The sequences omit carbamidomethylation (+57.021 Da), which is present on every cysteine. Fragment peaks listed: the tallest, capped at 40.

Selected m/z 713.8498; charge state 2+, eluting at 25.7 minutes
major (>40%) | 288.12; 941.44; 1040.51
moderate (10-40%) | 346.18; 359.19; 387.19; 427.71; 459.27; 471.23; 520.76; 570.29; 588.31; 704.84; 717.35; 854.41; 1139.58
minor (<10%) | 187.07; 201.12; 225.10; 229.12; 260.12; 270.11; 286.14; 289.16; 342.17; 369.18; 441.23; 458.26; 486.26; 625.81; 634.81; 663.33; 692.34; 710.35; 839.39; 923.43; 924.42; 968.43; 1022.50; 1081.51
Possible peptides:
* TGEVVSHEELGGGR (0.99)
Chemical formula: C58H95N19O23
Monoisotopic mass: 1425.6848 Da
Precursor error: +0.2 ppm
Bonds covered: 11 of 13
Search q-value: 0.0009
Organism: Chaetomium thermophilum
Observed mass: 1425.685 Da
Peptide ends: one end was not made by the enzyme
Peak assignments: y_9 (941.44); y_10 (1040.51); b_3 (288.12); y_8 (854.41); b_4 (387.19); y_7 (717.35); y_9^2 (471.23); y_11^2 (570.29); y_6 (588.31); y_10^2 (520.76); y_5 (459.27); y_8^2 (427.71); parent-H2O^2 (704.84); y_11 (1139.58); a_4 (359.19); y_4 (346.18); y_13^2 (663.33); y_9-H2O (923.43); b_9 (968.43); y_12^2 (634.81); int EV (229.12); int GEV (286.14); b_5 (486.26); b_8 (839.39); b_4-H2O (369.18); a_5 (458.26); int SH (225.10); b_7-H2O (692.34); b_7 (710.35); y_12-H2O^2 (625.81); b_10 (1081.51); y_9-NH3 (924.42); int GE (187.07); a_3 (260.12); int EV-CO (201.12); y_3 (289.16); b_3-H2O (270.11); y_10-H2O (1022.50)

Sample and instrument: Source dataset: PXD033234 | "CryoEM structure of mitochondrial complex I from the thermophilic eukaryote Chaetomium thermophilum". The sample is from Thermochaetoides thermophila. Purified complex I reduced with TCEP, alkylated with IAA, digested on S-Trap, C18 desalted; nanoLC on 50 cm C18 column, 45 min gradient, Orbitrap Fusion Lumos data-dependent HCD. Proteolytic enzyme: trypsin. Recorded with HCD fragmentation (instrument: Orbitrap Fusion Lumos).